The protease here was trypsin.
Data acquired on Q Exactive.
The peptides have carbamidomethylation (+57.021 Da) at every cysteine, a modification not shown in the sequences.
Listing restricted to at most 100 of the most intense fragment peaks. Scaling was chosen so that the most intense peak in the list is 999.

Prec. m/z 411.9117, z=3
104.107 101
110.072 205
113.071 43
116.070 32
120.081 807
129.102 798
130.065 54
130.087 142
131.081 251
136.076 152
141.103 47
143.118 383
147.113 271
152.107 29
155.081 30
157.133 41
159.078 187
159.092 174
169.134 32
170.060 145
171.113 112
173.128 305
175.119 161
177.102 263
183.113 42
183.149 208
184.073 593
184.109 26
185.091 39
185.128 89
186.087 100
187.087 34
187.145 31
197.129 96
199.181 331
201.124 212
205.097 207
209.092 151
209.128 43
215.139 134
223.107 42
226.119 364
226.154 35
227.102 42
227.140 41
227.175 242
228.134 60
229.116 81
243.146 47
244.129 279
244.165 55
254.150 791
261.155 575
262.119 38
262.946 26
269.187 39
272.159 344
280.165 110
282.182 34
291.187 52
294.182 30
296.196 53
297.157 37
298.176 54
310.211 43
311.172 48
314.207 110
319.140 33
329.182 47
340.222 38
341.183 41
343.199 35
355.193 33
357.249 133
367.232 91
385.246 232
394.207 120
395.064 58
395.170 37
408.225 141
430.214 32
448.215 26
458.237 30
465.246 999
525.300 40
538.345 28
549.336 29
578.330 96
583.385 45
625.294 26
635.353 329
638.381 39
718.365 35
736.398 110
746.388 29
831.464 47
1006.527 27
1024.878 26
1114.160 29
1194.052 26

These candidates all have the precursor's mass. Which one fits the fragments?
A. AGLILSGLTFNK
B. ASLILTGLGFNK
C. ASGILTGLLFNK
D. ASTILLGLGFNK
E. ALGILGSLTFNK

Option B. Matched b and y ions per candidate: 4 for A, 11 for B, 6 for C, 8 for D and 7 for E.

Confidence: 0.99
Assignments:
- 120.081: imm F
- 129.102: y1-H2O
- 130.087: y1-NH3
- 131.081: y2(2+)
- 143.118: int GL-CO
- 147.113: y1
- 159.078: b2
- 171.113: int GL
- 173.128: int SL-CO
- 177.102: int GF-CO
- 183.113: int SL-H2O
- 187.145: int LT-CO
- 197.129: int LT-H2O
- 199.181: int LI-CO
- 201.124: int SL
- 205.097: int GF
- 215.139: int LT
- 227.175: int LI
- 228.134: int GLG
- 243.146: y2-H2O
- 244.129: y2-NH3
- 244.165: a3
- 254.150: b3-H2O
- 261.155: y2
- 262.119: int FN
- 272.159: b3
- 296.196: int SLI-H2O
- 314.207: int SLI
- 319.140: int GFN
- 329.182: int TGLG
- 357.249: a4
- 367.232: b4-H2O
- 385.246: b4
- 408.225: y3
- 448.215: y4-NH3
- 465.246: y4
- 578.330: y5
- 635.353: y6
- 638.381: b7-H2O
- 736.398: y7
- 831.464: y8-H2O